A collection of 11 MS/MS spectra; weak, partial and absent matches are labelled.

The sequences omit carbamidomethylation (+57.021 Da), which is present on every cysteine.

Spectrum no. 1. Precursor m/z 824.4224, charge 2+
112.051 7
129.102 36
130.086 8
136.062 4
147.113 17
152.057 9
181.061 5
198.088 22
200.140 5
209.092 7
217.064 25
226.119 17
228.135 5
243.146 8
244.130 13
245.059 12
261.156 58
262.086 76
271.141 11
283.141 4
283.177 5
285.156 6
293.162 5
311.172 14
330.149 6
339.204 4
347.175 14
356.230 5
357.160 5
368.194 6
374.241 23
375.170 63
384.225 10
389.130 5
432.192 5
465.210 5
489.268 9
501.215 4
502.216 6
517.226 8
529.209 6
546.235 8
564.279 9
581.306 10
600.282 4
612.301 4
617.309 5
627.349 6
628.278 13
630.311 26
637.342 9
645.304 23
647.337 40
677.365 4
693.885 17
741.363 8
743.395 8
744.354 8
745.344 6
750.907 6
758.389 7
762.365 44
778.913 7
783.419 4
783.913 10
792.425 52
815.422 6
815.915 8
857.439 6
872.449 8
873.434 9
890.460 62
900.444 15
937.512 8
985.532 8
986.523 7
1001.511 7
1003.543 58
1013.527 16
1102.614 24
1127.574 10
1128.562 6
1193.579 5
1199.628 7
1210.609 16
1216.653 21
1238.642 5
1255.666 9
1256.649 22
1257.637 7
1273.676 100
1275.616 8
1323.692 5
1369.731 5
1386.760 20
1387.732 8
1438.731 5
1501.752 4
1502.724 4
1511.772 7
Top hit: M(ox)NIGNVIKDGTDINK, 99%
Mass error: +0.3 ppm
Cleavages seen: 13 of 14
Neutral mass: 1646.830 Da
Fragment assignments: 129.102 [y1-H2O] | 130.086 [y1-NH3] | 147.113 [y1] | 198.088 [b2-CH4SO] | 200.140 [internal NI-CO] | 228.135 [internal NI] | 243.146 [y2-H2O] | 244.130 [y2-NH3] | 245.059 [b2-NH3] | 261.156 [y2] | 262.086 [b2] | 271.141 [internal GNV] | 285.156 [internal NIG] | 311.172 [b3-CH4SO] | 347.175 [a3] | 356.230 [y3-H2O] | 357.160 [b3-H2O] | 368.194 [b4-CH4SO] | 374.241 [y3] | 375.170 [b3] | 384.225 [internal IGNV] | 389.130 [internal DGTD] | 432.192 [b4] | 489.268 [y4] | 529.209 [b5-NH3] | 546.235 [b5] | 581.306 [b6-CH4SO] | 617.309 [a6] | 628.278 [b6-NH3] | 630.311 [y6-NH3] | 637.342 [y12++] | 645.304 [b6] | 647.337 [y6] | 693.885 [y13++] | 741.363 [b7-NH3] | 744.354 [y7-H2O] | 745.344 [y7-NH3] | 750.907 [y14++] | 758.389 [b7] | 762.365 [y7] | 792.425 [p-CH4SO++] | 815.422 [p-H2O++] | 815.915 [p-NH3++] | 872.449 [y8-H2O] | 873.434 [y8-NH3] | 890.460 [y8] | 937.512 [b9-CH4SO] | 985.532 [y9-H2O] | 986.523 [y9-NH3] | 1001.511 [b9] | 1003.543 [y9] | 1102.614 [y10] | 1199.628 [y11-NH3] | 1210.609 [b12-CH4SO] | 1216.653 [y11] | 1255.666 [y12-H2O] | 1256.649 [y12-NH3] | 1257.637 [y12-NH3 M+1] | 1273.676 [y12] | 1323.692 [b13-CH4SO] | 1386.760 [y13]

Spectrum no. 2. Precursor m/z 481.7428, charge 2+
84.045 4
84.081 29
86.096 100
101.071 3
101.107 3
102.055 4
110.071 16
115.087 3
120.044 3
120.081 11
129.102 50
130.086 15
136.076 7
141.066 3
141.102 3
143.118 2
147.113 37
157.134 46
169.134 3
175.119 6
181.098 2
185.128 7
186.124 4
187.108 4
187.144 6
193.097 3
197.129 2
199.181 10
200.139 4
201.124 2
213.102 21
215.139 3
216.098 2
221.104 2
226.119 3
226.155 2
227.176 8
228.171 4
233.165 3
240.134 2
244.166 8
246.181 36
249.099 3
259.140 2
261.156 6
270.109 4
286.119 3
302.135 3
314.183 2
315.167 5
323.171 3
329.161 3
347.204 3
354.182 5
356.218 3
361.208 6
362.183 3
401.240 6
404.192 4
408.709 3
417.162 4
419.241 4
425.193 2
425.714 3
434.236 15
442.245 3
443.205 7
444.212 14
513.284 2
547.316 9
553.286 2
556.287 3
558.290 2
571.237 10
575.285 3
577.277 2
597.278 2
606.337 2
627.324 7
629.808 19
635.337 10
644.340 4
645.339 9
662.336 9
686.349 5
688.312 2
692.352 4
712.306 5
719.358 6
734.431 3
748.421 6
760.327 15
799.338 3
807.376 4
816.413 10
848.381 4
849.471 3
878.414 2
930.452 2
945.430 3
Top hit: no confident match
Neutral mass: 961.471 Da

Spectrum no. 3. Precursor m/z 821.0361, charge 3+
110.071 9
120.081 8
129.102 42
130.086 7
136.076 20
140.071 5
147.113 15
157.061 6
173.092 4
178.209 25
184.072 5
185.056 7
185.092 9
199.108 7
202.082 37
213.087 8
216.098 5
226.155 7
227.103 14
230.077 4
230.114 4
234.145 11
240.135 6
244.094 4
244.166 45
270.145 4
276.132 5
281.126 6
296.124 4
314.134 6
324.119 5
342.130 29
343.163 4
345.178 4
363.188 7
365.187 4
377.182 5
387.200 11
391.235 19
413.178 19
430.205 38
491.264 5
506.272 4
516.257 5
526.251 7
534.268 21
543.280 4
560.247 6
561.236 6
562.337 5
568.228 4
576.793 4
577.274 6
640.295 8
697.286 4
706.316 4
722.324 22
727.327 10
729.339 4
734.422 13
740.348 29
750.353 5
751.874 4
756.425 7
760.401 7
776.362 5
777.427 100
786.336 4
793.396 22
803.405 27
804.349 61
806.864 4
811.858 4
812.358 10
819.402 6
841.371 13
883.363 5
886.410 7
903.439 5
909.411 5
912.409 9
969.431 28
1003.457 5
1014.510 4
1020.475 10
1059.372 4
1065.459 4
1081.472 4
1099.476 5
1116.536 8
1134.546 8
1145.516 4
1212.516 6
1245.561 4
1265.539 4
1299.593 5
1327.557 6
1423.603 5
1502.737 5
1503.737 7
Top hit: SNLN(deam)NQKGYLDNEGANSNYESK via the M+1 peak, 65%; alternatively SNLNN(deam)QKGYLDNEGANSNYESK via the M+1 peak, 25%
Neutral mass: 2460.086 Da (M+1 peak)
Fragment assignments (best match): 129.102 [y1-H2O] | 130.086 [y1-NH3] | 136.076 [imm. Y] | 147.113 [y1] | 173.092 [y3-H2O++] | 184.072 [b2-H2O] | 185.056 [b2-NH3] | 202.082 [b2] | 234.145 [y2] | 343.163 [internal NLN(deam)] | 345.178 [y3-H2O] | 363.188 [y3] | 526.251 [y4] | 640.295 [y5] | 727.327 [y6] | 841.371 [y7] | 912.409 [y8] | 969.431 [y9] | 1003.457 [b9-NH3] | 1020.475 [b9] | 1116.536 [b10-NH3] | 1212.516 [y11] | 1423.603 [y13-NH3]

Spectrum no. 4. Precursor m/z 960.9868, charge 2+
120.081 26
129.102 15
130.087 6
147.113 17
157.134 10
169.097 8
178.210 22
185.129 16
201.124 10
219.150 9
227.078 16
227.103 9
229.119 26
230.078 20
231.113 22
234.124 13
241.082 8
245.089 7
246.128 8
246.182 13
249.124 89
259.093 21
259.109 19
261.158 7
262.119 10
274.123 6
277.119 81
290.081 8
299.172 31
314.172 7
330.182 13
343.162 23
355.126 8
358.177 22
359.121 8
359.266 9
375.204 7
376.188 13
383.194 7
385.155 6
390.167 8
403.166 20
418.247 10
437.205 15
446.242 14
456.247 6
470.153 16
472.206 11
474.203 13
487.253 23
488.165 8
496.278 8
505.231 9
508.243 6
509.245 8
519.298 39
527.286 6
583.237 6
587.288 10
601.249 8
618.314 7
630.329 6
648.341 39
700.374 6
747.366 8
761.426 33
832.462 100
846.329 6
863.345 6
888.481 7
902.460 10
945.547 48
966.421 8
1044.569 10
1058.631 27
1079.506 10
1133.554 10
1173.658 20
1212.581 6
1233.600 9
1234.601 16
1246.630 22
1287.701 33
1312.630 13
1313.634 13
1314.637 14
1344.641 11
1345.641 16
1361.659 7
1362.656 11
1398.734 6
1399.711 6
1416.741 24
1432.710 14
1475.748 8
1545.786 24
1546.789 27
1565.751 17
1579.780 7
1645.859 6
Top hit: EFVEENDLIALECIVK, 99%
Mass error: +2.1 ppm
Cleavages seen: 14 of 15
Neutral mass: 1919.959 Da
Fragment assignments: 120.081 [imm. F] | 129.102 [y1-H2O] | 130.087 [y1-NH3] | 147.113 [y1] | 157.134 [internal IA-CO] | 185.129 [internal IA] | 201.124 [internal VE-CO] | 229.119 [internal VE] | 230.078 [internal ND] | 241.082 [internal EE-H2O] | 246.128 [internal CI-CO] | 246.182 [y2] | 249.124 [a2] | 259.093 [internal EE] | 259.109 [b2-H2O] | 274.123 [internal CI] | 277.119 [b2] | 290.081 [internal EC] | 314.172 [internal ALE] | 343.162 [internal NDL] | 358.177 [b3-H2O] | 359.121 [internal END] | 359.266 [y3] | 376.188 [b3] | 385.155 [internal LEC-H2O] | 403.166 [internal LEC] | 456.247 [internal NDLI] | 472.206 [internal VEEN] | 474.203 [internal ALEC] | 488.165 [internal EEND] | 505.231 [b4] | 519.298 [y4] | 630.329 [y5-H2O] | 648.341 [y5] | 761.426 [y6] | 832.462 [y7] | 863.345 [b7] | 945.547 [y8] | 1058.631 [y9] | 1173.658 [y10] | 1287.701 [y11] | 1398.734 [y12-H2O] | 1399.711 [y12-NH3] | 1416.741 [y12] | 1545.786 [y13] | 1546.789 [y13 M+1]

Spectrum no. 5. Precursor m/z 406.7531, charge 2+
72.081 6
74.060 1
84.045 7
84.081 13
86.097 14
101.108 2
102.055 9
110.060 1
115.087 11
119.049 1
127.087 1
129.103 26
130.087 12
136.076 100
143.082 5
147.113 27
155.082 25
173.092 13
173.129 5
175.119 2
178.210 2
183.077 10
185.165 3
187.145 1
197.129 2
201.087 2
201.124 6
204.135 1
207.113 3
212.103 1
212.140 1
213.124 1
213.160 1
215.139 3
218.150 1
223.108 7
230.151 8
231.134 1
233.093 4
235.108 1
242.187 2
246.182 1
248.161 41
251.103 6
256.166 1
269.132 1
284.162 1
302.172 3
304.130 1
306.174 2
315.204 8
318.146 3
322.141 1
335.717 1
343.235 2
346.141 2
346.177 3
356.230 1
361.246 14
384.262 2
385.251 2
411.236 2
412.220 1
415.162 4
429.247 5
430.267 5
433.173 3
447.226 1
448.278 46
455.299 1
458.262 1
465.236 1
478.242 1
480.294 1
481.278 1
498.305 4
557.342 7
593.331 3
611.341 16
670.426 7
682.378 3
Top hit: (ac)-VLKNPAK via the M+1 peak, 90%
Cleavages seen: 6 of 6
Neutral mass: 811.492 Da (M+1 peak)
Fragment assignments: 72.081 [imm. V] | 84.081 [imm. K-NH3] | 86.097 [imm. L/I] | 101.108 [imm. K] | 129.103 [y1-H2O] | 130.087 [y1-NH3] | 147.113 [y1] | 201.124 [y2-NH3] | 218.150 [y2] | 315.204 [y3] | 335.717 [y6++] | 411.236 [y4-H2O] | 412.220 [y4-NH3] | 429.247 [y4] | 557.342 [y5] | 670.426 [y6]

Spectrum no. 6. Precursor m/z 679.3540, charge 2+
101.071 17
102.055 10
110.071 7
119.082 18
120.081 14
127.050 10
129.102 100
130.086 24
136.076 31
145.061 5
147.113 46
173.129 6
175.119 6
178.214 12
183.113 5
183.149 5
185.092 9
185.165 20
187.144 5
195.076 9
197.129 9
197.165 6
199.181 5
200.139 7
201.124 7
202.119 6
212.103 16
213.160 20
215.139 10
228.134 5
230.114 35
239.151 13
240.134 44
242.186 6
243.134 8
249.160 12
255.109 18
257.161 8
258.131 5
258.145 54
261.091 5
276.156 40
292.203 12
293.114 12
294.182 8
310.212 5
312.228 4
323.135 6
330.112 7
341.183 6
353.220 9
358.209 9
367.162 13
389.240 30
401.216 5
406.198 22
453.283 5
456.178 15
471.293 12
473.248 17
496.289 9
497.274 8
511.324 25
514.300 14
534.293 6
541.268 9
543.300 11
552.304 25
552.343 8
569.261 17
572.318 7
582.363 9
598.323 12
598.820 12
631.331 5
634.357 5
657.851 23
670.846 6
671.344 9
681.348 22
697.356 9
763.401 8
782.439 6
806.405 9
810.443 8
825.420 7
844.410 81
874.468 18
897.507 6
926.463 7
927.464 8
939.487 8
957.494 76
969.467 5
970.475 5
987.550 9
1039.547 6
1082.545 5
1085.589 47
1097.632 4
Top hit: (ac)-TQ(deam)KLYEYIEK, 90%
Mass error: +8.9 ppm
Cleavages seen: 8 of 9
Neutral mass: 1356.693 Da
Fragment assignments: 102.055 [imm. E] | 129.102 [y1-H2O] | 130.086 [y1-NH3] | 136.076 [imm. Y] | 147.113 [y1] | 258.145 [y2-H2O] | 276.156 [y2] | 341.183 [y5++] | 389.240 [y3] | 406.198 [internal LYE] | 456.178 [internal YEY] | 534.293 [y4-H2O] | 543.300 [y8++] | 552.304 [y4] | 569.261 [internal LYEY] | 598.820 [y9-H2O++] | 670.846 [p-NH3++] | 671.344 [p-NH3++ M+1] | 681.348 [y5] | 806.405 [b6] | 844.410 [y6] | 939.487 [y7-H2O] | 957.494 [y7] | 969.467 [b7] | 970.475 [b7 M+1] | 1082.545 [b8] | 1085.589 [y8]

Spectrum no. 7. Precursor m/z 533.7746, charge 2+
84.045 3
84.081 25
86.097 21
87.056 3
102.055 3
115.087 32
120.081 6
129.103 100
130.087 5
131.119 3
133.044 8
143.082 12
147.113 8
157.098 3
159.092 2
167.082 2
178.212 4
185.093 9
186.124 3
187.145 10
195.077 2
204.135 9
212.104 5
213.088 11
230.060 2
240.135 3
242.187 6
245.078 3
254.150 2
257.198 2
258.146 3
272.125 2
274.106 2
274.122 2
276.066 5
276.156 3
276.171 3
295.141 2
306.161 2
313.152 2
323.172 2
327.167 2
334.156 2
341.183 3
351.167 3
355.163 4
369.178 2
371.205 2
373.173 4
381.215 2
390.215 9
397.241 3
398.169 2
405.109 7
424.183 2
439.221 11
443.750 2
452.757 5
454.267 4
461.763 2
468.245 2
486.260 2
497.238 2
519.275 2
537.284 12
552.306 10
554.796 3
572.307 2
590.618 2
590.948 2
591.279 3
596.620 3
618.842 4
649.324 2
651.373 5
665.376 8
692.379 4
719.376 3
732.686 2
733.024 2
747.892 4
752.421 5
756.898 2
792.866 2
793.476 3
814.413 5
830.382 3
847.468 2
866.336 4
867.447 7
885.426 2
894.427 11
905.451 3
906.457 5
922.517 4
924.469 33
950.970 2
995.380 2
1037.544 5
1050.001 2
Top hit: (ac)-VGDTVLYEK via the M+1 peak, 90%
Cleavages seen: 8 of 8
Neutral mass: 1065.535 Da (M+1 peak)
Fragment assignments: 84.045 [imm. E-H2O] | 84.081 [imm. K-NH3] | 86.097 [imm. L/I] | 102.055 [imm. E] | 129.103 [y1-H2O] | 130.087 [y1-NH3] | 147.113 [y1] | 258.146 [y2-H2O] | 276.156 [y2] | 439.221 [y3] | 552.306 [y4] | 651.373 [y5] | 752.421 [y6] | 867.447 [y7] | 906.457 [y8-H2O] | 924.469 [y8]

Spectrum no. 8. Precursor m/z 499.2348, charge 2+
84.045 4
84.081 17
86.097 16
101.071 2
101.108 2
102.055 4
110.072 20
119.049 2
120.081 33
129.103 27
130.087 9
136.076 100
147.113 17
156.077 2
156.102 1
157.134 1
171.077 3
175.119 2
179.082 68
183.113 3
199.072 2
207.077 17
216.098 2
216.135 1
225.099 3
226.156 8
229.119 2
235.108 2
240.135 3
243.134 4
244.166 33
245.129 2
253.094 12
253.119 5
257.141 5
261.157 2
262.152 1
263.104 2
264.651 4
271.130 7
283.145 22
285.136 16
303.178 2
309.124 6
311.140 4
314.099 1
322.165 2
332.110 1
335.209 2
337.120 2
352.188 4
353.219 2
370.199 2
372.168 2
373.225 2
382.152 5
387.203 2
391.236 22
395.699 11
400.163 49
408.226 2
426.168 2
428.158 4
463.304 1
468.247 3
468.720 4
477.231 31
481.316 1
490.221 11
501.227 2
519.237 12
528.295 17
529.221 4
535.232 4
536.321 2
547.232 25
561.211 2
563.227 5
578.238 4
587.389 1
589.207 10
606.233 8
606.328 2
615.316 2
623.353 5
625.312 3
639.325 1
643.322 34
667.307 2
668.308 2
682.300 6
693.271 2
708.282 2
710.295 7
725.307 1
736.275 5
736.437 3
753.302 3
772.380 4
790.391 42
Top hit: (ac)-YFDHFPK via the M+2 peak, 90%
Cleavages seen: 6 of 6
Neutral mass: 996.455 Da (M+2 peak)
Fragment assignments: 84.081 [imm. K-NH3] | 101.108 [imm. K] | 110.072 [imm. H] | 120.081 [imm. F] | 129.103 [y1-H2O] | 130.087 [y1-NH3] | 136.076 [imm. Y] | 147.113 [y1] | 226.156 [y2-H2O] | 244.166 [y2] | 264.651 [y4++] | 322.165 [y5++] | 373.225 [y3-H2O] | 391.236 [y3] | 395.699 [y6++] | 400.163 [internal FDH] | 528.295 [y4] | 547.232 [internal FDHF] | 625.312 [y5-H2O] | 643.322 [y5] | 772.380 [y6-H2O] | 790.391 [y6]

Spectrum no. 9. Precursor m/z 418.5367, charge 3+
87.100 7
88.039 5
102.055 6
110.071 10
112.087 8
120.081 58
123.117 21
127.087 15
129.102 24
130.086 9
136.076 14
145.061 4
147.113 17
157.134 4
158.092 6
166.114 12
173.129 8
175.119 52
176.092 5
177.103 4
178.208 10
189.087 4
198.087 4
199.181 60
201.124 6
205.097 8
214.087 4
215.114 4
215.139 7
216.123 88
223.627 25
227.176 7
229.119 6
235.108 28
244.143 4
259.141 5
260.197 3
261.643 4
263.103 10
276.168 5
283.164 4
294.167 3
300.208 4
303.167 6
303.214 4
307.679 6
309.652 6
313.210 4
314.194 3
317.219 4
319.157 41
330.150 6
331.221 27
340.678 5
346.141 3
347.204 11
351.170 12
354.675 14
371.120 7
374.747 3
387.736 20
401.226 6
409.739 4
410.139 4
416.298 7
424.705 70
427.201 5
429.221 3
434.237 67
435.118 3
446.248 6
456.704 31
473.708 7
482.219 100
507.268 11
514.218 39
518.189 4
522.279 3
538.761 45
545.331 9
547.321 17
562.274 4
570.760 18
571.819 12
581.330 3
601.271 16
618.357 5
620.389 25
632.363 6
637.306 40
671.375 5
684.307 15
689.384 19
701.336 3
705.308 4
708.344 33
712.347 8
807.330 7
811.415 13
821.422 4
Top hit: LIDFM(ox)GDDRR, 99%
Mass error: +1.0 ppm
Cleavages seen: 7 of 9
Neutral mass: 1252.588 Da
Fragment assignments: 88.039 [imm. D] | 112.087 [imm. R-NH3] | 120.081 [imm. F] | 158.092 [y1-NH3] | 166.114 [y2++] | 175.119 [y1] | 199.181 [a2] | 215.114 [y3-NH3++] | 223.627 [y3++] | 227.176 [b2] | 309.652 [y5++] | 313.210 [y2-H2O] | 314.194 [y2-NH3] | 331.221 [y2] | 410.139 [internal DFM(ox)] | 424.705 [y7-CH4SO++] | 429.221 [y3-NH3] | 435.118 [internal M(ox)GDD] | 446.248 [y3] | 456.704 [y7++] | 482.219 [y8-CH4SO++] | 514.218 [y8++] | 538.761 [y9-CH4SO++] | 570.760 [y9++] | 601.271 [y5-NH3] | 701.336 [y6-CH4SO]

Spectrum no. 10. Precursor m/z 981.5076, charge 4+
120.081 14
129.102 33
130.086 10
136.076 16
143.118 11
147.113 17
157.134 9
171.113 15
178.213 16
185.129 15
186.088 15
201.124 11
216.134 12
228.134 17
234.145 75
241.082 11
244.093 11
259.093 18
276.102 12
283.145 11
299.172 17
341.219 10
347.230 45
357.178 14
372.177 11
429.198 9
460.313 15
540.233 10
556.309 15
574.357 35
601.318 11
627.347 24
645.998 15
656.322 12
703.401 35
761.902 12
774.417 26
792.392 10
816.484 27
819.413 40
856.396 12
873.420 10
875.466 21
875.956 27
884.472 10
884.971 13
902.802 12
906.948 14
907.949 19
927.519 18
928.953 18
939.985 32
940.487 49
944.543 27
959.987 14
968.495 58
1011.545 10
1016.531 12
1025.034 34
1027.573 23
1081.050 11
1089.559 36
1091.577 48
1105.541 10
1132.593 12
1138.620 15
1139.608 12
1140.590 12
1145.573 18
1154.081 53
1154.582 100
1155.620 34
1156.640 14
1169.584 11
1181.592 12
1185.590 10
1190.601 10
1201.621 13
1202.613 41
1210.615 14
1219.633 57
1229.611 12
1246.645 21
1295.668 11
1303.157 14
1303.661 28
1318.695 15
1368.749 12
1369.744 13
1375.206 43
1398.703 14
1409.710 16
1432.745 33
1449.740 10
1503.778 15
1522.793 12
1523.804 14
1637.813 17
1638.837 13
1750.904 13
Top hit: ALNKEAFTKENYLDLQGLEEIANVQM(ox)QLENIISK, 99%
Mass error: -0.5 ppm
Cleavages seen: 30 of 33
Neutral mass: 3922.001 Da
Fragment assignments: 120.081 [imm. F] | 129.102 [y1-H2O] | 130.086 [y1-NH3] | 136.076 [imm. Y] | 143.118 [internal GL-CO] | 147.113 [y1] | 157.134 [a2] | 171.113 [internal GL] | 185.129 [b2] | 186.088 [internal QG] | 201.124 [internal IS] | 216.134 [y2-H2O] | 228.134 [internal LN] | 234.145 [y2] | 241.082 [internal EE-H2O] | 244.093 [internal EN] | 259.093 [internal EE] | 276.102 [internal QM(ox)] | 299.172 [b3] | 341.219 [internal NII] | 347.230 [y3] | 357.178 [internal DLQ] | 372.177 [internal LEE] | 429.198 [internal GLEE] | 460.313 [y4] | 556.309 [b5] | 574.357 [y5] | 601.318 [y10-H2O++] | 627.347 [b6] | 645.998 [b17+++] | 703.401 [y6] | 761.902 [b13++] | 774.417 [b7] | 816.484 [y7] | 819.413 [b14++] | 875.466 [b8] | 875.956 [b15++] | 927.519 [y8-NH3] | 939.985 [b16++] | 940.487 [b16++ M+1] | 944.543 [y8] | 959.987 [b17-NH3++] | 968.495 [b17++] | 1016.531 [b18-NH3++] | 1025.034 [b18++] | 1027.573 [y9-CH4SO] | 1081.050 [b19-NH3++] | 1089.559 [b19++] | 1091.577 [y9] | 1132.593 [b10] | 1145.573 [b20-NH3++] | 1154.081 [b20++] | 1154.582 [b20++ M+1] | 1201.621 [y10-H2O] | 1202.613 [y10-NH3] | 1210.615 [b21++] | 1219.633 [y10] | 1229.611 [b11-NH3] | 1246.645 [b11] | 1303.157 [b23++] | 1303.661 [b23++ M+1] | 1318.695 [y11] | 1368.749 [y12-CH4SO] | 1369.744 [y12-CH4SO M+1] | 1409.710 [b12] | 1432.745 [y12] | 1503.778 [y13] | 1522.793 [b13] | 1523.804 [b13 M+1] | 1637.813 [b14] | 1638.837 [b14 M+1] | 1750.904 [b15]

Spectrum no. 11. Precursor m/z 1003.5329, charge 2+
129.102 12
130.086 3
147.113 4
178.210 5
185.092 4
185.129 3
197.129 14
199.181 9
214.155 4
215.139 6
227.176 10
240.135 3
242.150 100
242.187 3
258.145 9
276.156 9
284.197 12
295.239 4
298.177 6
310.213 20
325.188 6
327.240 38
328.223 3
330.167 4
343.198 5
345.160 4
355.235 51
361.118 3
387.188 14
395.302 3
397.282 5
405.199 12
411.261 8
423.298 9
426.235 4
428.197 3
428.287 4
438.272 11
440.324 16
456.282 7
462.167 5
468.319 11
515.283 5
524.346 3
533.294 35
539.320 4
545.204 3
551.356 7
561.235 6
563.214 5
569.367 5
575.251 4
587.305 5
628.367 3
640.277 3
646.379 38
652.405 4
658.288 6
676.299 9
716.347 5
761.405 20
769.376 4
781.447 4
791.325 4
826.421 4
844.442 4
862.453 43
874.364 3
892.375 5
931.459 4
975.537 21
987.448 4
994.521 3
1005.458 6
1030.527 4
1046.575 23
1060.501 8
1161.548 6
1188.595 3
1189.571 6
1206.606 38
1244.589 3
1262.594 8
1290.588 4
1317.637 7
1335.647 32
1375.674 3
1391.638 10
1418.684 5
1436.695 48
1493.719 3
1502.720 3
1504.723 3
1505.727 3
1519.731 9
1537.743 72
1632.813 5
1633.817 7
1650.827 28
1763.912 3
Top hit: AGLLLTTECAITDIKEEK via the M+1 peak, 99%
Cleavages seen: 15 of 17
Neutral mass: 2005.051 Da (M+1 peak)
Fragment assignments: 129.102 [y1-H2O] | 130.086 [y1-NH3] | 147.113 [y1] | 185.129 [internal AI] | 197.129 [internal LT-H2O] | 199.181 [internal LL-CO] | 214.155 [a3] | 215.139 [internal LT] | 227.176 [internal LL] | 242.150 [b3] | 242.187 [internal IK] | 258.145 [y2-H2O] | 276.156 [y2] | 284.197 [internal GLL] | 310.213 [internal LLT-H2O] | 327.240 [a4] | 328.223 [internal LLT] | 330.167 [internal ITD] | 345.160 [internal CAI] | 355.235 [b4] | 361.118 [internal ECA] | 387.188 [y3-H2O] | 397.282 [internal GLLL] | 405.199 [y3] | 440.324 [a5] | 462.167 [internal TECA] | 468.319 [b5] | 515.283 [y4-H2O] | 533.294 [y4] | 551.356 [b6-H2O] | 569.367 [b6] | 628.367 [y5-H2O] | 646.379 [y5] | 652.405 [b7-H2O] | 761.405 [y6] | 769.376 [y13++] | 781.447 [b8-H2O] | 844.442 [y7-H2O] | 862.453 [y7] | 975.537 [y8] | 994.521 [p-NH3++] | 1030.527 [b10] | 1046.575 [y9] | 1188.595 [y10-H2O] | 1189.571 [y10-NH3] | 1206.606 [y10] | 1317.637 [y11-H2O] | 1335.647 [y11] | 1418.684 [y12-H2O] | 1436.695 [y12] | 1519.731 [y13-H2O] | 1537.743 [y13] | 1632.813 [y14-H2O] | 1633.817 [y14-H2O M+1] | 1650.827 [y14] | 1763.912 [y15]

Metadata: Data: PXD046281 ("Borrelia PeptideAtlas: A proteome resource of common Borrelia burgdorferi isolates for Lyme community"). Origin (species): Borreliella burgdorferi.